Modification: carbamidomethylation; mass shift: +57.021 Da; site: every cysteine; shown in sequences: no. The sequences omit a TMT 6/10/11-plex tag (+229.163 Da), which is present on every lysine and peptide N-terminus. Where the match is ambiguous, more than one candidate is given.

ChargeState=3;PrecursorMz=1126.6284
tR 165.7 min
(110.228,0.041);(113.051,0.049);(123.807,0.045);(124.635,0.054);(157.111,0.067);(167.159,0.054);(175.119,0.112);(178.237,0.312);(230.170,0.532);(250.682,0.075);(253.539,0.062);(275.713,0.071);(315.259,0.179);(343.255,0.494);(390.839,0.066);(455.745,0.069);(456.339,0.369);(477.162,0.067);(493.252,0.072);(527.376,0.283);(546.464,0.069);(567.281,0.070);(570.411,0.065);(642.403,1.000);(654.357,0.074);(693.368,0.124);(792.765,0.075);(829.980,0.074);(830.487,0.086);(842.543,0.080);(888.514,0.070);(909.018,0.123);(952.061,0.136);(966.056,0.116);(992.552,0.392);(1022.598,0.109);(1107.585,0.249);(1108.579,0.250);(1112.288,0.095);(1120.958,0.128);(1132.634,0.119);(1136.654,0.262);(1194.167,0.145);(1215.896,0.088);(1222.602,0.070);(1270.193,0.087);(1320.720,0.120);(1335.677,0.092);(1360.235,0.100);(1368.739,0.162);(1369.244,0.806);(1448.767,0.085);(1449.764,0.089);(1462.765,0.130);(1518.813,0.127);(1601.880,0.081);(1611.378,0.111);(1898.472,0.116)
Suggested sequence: LLADPTGAFGKETGLLLDDSLVSLFGNR (confident)
PTMs: only the fixed ones; Chemical formula: C147[13C]8H251N35[15N]2O46; Calculated monoisotopic mass: 3376.8648 Da; Protein: Peroxiredoxin-5 (A0ABI7YRC6); Organism: Felis catus; Precursor neutral mass: 3376.863 Da; Residues the ladder does not order: P5-E12, T13-G14, S20-V22, S23-L24, F25-N27
Peak annotations:
y1 175.119
y4 493.252
y6 693.368
y9 992.552
y10 1107.585
y11 1222.602
y13 1448.767
y24^2 1368.739
b1 343.255
b2 456.339
b3 527.376
b4 642.403
b12^2 829.980
b14^2 909.018
y24-NH3^2 1360.235
a1 315.259
prec-NH3^3 1120.958
cleaved tag 230.170
b12^2 13C 830.487
y10 13C 1108.579
y13 13C 1449.764

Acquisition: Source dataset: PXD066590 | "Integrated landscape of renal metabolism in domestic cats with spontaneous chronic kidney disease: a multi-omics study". Sample origin: Felis catus. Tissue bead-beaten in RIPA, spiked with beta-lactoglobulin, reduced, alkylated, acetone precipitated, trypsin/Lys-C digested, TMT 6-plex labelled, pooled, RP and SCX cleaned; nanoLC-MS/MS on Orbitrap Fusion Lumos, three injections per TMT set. Experimental condition: material: kidney medulla. Digestion: trypsin. Acquisition instrument: Orbitrap Fusion Lumos.